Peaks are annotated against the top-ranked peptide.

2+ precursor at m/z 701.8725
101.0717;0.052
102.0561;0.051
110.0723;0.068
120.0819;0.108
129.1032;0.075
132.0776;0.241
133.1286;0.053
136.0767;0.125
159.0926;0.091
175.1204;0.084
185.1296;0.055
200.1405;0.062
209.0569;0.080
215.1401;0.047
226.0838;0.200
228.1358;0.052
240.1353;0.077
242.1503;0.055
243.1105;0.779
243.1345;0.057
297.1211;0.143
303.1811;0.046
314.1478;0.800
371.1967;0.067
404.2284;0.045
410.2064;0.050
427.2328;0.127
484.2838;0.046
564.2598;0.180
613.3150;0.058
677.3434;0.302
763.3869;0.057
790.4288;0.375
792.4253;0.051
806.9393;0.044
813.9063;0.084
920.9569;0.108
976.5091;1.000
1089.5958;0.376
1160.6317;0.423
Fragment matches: 175.1204 [y_1], 303.1811 [y_3], 404.2284 [y_4], 564.2598 [y_5], 677.3434 [y_6], 790.4288 [y_7], 976.5091 [y_8], 1089.5958 [y_9], 1160.6317 [y_10], 243.1105 [b_2], 314.1478 [b_3], 427.2328 [b_4], 613.3150 [b_5], 226.0838 [b_2-NH3], 297.1211 [b_3-NH3], 410.2064 [b_4-NH3], 185.1296 [internal-AI], 101.0717 [imm(Q)], 159.0926 [imm(W)]
Assignment: NQAIWLLC[+57.0215]TGAR (secure, 99%)
Calculated mass: 1401.7187 Da; Mass error: +8.4 ppm; Intensity explained: 76%; Bonds covered: 9 of 11; Protein match: Small ribosomal subunit protein uS7 (RPS5, P46782); Position in protein: 148-159; Observed mass: 1401.730 Da

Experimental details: Species sampled: Homo sapiens. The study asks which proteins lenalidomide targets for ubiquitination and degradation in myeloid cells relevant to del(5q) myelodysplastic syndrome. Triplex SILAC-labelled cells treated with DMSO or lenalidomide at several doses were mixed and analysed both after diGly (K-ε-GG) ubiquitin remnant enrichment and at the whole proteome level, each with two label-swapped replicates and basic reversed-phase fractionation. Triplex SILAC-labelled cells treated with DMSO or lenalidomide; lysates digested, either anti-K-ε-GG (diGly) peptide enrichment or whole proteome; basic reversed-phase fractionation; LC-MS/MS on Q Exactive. Conditions of this sample: extract: whole proteome; method: triplex SILAC (light/medium/heavy), basic reversed-phase fractionation, Q Exactive; silac mix: light DMSO, medium lenalidomide 1 uM, heavy lenalidomide 10 uM; fraction: 22. Fragmentation technique: HCD.